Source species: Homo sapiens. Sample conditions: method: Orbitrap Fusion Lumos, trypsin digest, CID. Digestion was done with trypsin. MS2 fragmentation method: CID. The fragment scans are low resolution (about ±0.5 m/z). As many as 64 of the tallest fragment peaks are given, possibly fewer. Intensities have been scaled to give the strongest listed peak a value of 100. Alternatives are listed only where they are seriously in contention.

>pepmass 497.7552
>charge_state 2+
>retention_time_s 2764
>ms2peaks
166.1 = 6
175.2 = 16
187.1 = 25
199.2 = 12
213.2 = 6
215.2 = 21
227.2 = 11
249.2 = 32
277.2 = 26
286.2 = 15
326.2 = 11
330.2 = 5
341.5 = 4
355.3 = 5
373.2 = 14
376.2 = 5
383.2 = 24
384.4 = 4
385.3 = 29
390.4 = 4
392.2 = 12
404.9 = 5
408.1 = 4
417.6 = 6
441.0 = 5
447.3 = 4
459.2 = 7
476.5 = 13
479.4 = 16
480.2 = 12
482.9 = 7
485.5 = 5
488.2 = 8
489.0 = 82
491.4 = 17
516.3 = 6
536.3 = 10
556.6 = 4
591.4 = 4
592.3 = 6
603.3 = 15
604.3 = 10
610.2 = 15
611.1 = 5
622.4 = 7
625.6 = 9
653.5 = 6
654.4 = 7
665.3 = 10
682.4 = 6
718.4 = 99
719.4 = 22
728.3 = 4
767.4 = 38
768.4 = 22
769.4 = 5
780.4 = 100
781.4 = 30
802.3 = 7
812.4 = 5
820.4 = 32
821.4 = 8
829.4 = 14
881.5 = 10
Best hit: IYDSMPLR, confident
Modified residues: none
Molecular formula: C44H71N11O13S
Calculated mass: 993.4954 Da
Mass error: +0.5 ppm
Share of listed intensity explained: 43%
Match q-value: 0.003
Protein match: Exostosin-like 2 (EXTL2, Q9UBQ6)
Location: 303-310
Observed mass: 993.496 Da
Order not fixed by the main ion series: P6-L7
Labelled peaks: y(1)+ 175.2, y(3)+ 385.3, y(4)+ 516.3, y(5)+ 603.3, y(6)+ 718.4, y(7)+ 881.5, b(2)+ 277.2, b(3)+ 392.2, b(5)+ 610.2, b(7)+ 820.4, b(5)-H2O+ 592.3, b(7)-H2O+ 802.3, a(2)+ 249.2, p-H2O++ 489.0, b(5)+ M+1 611.1, y(6)+ M+1 719.4, b(7)+ M+1 821.4